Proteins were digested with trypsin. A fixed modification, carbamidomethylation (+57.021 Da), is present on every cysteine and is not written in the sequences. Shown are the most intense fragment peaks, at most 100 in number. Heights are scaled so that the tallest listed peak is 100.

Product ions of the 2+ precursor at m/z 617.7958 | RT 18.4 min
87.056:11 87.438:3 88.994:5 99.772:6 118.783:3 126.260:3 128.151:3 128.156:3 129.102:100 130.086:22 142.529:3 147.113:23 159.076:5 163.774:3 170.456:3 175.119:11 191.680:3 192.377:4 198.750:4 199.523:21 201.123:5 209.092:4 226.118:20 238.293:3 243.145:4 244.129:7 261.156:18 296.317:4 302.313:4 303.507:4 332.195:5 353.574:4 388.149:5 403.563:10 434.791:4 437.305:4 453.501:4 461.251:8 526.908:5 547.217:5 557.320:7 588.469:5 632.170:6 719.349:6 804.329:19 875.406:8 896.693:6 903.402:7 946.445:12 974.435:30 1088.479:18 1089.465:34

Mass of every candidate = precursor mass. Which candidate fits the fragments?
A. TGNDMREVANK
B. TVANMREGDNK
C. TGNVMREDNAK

Choice A, TGNDMREVANK. Matched b and y fragment ions: 9 for A, 5 for B and 5 for C.

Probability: 98%
Fragment ions:
  87.056 imm. N
  129.102 y1-H2O
  130.086 y1-NH3
  147.113 y1
  159.076 b2
  243.145 y2-H2O
  244.129 y2-NH3
  261.156 y2
  332.195 y3
  388.149 b4
  804.329 b7
  875.406 a8
  903.402 b8
  946.445 a9
  974.435 b9
  1088.479 b10